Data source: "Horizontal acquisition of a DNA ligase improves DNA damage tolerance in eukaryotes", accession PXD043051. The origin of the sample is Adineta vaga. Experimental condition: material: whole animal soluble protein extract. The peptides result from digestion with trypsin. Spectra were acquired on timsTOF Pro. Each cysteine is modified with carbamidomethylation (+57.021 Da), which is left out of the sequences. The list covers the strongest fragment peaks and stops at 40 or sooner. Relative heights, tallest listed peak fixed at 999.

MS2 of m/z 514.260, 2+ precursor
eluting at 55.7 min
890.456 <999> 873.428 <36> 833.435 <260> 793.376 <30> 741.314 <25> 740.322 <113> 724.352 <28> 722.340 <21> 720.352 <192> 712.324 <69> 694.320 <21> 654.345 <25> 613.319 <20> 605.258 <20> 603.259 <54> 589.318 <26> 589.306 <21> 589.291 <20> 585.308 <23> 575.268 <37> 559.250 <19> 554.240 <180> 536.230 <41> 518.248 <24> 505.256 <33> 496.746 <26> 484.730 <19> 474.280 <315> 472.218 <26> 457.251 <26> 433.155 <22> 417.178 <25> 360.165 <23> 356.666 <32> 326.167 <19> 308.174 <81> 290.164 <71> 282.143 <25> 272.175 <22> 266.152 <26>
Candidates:
- HGLMDWIR [99%]
Chemical formula: C46H70N14O11S | Explained intensity: 80% | Backbone bonds with an ion: 6 of 7 | Neutral mass: 1026.505 Da | Order taken from the database: I7-R8
Interpreted peaks: y(3) at 474.28, y(4) at 589.31, y(5) at 720.35, y(6) at 833.44, y(7) at 890.46, b(3) at 308.17, b(5) at 554.24, b(6) at 740.32, y(3)-NH3 at 457.25, y(7)-NH3 at 873.43, b(3)-H2O at 290.16, b(5)-H2O at 536.23, a(6) at 712.32, precursor-H2O^2 at 505.26, internal-GLMD at 417.18, internal-MDW at 433.16